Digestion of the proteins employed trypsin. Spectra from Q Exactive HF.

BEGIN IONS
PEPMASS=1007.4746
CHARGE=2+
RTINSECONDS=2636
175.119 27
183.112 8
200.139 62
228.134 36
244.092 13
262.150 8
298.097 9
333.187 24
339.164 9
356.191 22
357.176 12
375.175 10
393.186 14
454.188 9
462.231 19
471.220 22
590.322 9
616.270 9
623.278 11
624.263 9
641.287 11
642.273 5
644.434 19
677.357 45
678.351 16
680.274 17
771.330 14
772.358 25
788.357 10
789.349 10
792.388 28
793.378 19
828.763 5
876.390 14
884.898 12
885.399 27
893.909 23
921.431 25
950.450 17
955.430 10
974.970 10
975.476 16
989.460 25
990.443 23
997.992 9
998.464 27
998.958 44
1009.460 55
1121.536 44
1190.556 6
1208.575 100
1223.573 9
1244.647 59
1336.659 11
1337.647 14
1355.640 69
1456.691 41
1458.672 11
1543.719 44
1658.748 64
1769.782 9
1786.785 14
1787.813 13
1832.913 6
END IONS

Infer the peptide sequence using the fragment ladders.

Precursor m/z 1007.4746 at 2+ works out to 2012.935 Da neutral mass.

y ions: C-terminus first, starting mass water plus a proton (19.018):
y1 175.119: +156.101 = R
y2 262.150: +87.031 = S
y3 333.187: +71.037 = A
y4 462.231: +129.044 = E
y5 590.322: +128.091 = K
y6 677.357: +87.035 = S
y7 792.388: +115.031 = D
y8 921.431: +129.043 = E
y10 1121.536: +200.105 = a gap, perhaps L/I + S, or T + V
y11 1208.575: +87.039 = S
y12 1355.640: +147.065 = F
y13 1456.691: +101.051 = T
y14 1543.719: +87.028 = S
y15 1658.748: +115.029 = D
Beyond the last y ion, up to the whole peptide (MH+): 355.19 = residues left unassigned

b ions read from the N-terminal end; the starting point is a proton (1.007):
b2 228.134: +227.127 = a gap, perhaps A + R, or L/I + N, or Q + V
b3 356.191: +128.057 = Q
b4 471.220: +115.029 = D

From these steps alone: <gap 227.127>QDSTFS<gap 200.105>EDSKEASR.

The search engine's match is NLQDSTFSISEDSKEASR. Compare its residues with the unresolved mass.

Gap 227.127 -> NL (227.127)
Gap 200.105 -> IS (200.116)
Whole peptide: calculated 2012.929 Da, measured 2012.935.

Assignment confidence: near certain
Assigned peaks: 175.12 [y1], 262.15 [y2], 333.19 [y3], 462.23 [y4], 590.32 [y5], 677.36 [y6], 792.39 [y7], 921.43 [y8], 1121.54 [y10], 1208.58 [y11], 1355.64 [y12], 1456.69 [y13], 1543.72 [y14], 772.36 [y14++], 1658.75 [y15], 1786.79 [y16], 893.91 [y16++], 950.45 [y17++], 228.13 [b2], 356.19 [b3], 471.22 [b4], 990.44 [y9-H2O], 1190.56 [y11-H2O], 1337.65 [y12-H2O], 1769.78 [y16-NH3], 884.90 [y16-H2O++], 885.40 [y16-NH3++], 339.16 [b3-NH3], 454.19 [b4-NH3], 641.29 [b6-H2O], 642.27 [b6-NH3], 788.36 [b7-H2O], 789.35 [b7-NH3], 989.46 [b9-NH3], 200.14 [a2], 998.46 [precursor-H2O++], 998.96 [precursor-NH3++], 244.09 [int. QD], 357.18 [int. LQD]